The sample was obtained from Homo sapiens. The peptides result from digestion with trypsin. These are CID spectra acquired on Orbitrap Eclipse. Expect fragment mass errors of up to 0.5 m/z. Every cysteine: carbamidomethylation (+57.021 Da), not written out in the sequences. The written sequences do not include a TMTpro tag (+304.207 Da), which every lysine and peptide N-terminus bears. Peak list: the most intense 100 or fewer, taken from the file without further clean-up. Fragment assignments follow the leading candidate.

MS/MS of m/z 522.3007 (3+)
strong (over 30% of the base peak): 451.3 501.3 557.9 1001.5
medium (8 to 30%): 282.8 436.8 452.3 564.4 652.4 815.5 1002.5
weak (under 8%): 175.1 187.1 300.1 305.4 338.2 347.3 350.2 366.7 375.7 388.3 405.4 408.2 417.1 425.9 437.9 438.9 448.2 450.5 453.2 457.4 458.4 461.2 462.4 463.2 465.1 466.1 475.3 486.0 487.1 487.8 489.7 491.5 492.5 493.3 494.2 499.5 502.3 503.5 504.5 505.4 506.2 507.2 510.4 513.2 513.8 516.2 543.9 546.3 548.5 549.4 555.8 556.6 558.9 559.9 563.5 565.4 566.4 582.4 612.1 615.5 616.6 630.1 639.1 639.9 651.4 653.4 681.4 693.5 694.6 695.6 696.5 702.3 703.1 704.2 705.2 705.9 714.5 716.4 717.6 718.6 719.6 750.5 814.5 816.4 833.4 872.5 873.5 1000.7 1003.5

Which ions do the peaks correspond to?
mz,ion
451.3,y1
564.4,y2
282.8,y2^2+
375.7,y4^2+
457.4,y5^2+
652.4,b3
815.5,b4
408.2,b4^2+
872.5,b5
436.8,b5^2+
1001.5,b6
501.3,b6^2+
565.4,y2 M+1
653.4,b3 M+1
816.4,b4 M+1
873.5,b5 M+1
1002.5,b6 M+1

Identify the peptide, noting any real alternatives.
FAEYGEIK
Assignment confidence: very strong

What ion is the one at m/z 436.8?
That peak, m/z 436.8, is b5^2+: the first 5 residues (FAEYG), charge 2+.

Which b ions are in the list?
b3, b4, b5 and b6.

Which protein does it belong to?
RNA-binding protein 8A (RBM8A, Q9Y5S9), residues 93 to 100.